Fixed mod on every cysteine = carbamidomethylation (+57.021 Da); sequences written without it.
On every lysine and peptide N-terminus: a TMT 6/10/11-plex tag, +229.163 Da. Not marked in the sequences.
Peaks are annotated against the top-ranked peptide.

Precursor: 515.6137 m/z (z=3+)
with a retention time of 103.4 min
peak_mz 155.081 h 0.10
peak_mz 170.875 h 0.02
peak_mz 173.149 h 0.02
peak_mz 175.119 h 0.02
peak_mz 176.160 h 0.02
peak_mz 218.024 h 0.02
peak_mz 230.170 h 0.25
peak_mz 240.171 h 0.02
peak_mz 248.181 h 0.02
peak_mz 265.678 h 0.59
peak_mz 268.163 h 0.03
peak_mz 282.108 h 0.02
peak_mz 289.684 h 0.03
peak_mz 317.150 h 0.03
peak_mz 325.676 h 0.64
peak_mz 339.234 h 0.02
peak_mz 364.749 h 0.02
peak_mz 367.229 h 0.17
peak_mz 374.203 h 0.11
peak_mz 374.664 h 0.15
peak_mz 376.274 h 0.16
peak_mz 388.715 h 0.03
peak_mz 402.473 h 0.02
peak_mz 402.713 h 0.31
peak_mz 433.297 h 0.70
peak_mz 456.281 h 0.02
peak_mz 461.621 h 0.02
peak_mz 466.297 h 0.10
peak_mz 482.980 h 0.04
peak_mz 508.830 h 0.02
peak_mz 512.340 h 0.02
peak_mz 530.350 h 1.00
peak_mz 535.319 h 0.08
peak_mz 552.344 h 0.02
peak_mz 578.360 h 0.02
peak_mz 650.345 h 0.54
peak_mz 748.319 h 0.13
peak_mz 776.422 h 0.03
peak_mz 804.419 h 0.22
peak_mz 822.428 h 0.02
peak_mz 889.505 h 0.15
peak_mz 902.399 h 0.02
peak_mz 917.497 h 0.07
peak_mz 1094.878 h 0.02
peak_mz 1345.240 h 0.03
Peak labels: 376.27 (y1 +K); 433.30 (y2 +G); 530.35 (y3 +P); 265.68 (y3^2+); 367.23 (b1 +H); 466.30 (b2 +V); 317.15 (b3^2+ +S(+79.97)); 748.32 (b4 +D); 374.66 (b4^2+); 902.40 (b6 +PG); 512.34 (y3-H2O); 535.32 (b3-H3PO4); 268.16 (b3-H3PO4^2+); 650.35 (b4-H3PO4); 325.68 (b4-H3PO4^2+); 374.20 (b5-H3PO4^2+); 804.42 (b6-H3PO4); 402.71 (b6-H3PO4^2+); 917.50 (b7-H3PO4); 339.23 (a1); 155.08 (internal-PG); 230.17 (cleaved tag)
Possible peptides: {"HVS(+79.97)DPGLPGK": 0.99}
Molecular formula: C60[13C]8H112N15[15N]2O21P
Monoisotopic mass: 1543.8165 Da
Share of listed intensity explained: 89%
Cleavages seen: 8 of 9
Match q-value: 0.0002
Precursor neutral mass: 1543.819 Da

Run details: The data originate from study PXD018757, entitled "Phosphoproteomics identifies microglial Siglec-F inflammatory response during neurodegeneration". The sample comes from Mus musculus. The sample: method: TMT labelled, phosphopeptide enrichment, LC-MS/MS. Proteins were cut into peptides with trypsin. The fragmentation method was HCD.